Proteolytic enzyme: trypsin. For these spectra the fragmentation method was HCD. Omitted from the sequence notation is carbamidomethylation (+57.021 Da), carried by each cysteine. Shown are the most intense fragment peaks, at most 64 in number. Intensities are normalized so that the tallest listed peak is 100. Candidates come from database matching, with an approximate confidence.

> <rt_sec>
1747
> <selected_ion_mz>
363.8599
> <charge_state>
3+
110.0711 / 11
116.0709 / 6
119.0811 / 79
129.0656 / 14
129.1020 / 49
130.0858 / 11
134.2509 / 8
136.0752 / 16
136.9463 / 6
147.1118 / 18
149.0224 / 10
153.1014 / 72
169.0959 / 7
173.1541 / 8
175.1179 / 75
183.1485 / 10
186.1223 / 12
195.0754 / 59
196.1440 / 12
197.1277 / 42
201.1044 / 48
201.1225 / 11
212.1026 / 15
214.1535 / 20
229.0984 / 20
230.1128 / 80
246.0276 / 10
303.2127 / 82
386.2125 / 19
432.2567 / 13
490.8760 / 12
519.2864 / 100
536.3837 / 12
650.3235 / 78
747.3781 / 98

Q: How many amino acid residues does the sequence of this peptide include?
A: Residues: 9.

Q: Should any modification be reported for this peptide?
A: No, none.

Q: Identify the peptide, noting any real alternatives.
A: {"TQIPMSEKR": "99%"}

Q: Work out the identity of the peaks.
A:
- y1, 175.1179
- y2, 303.2127
- y3, 432.2567
- y4, 519.2864
- y5, 650.3235
- y6, 747.3781
- b2, 230.1128
- b2-H2O, 212.1026
- PM-CO internal, 201.1044
- PM internal, 229.0984

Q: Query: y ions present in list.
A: y1, y2, y3, y4, y5 and y6.

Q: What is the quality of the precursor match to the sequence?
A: With a calculated m/z of 363.8622, the error comes to -6.4 ppm.

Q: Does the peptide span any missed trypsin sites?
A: 1 left uncut: after K8.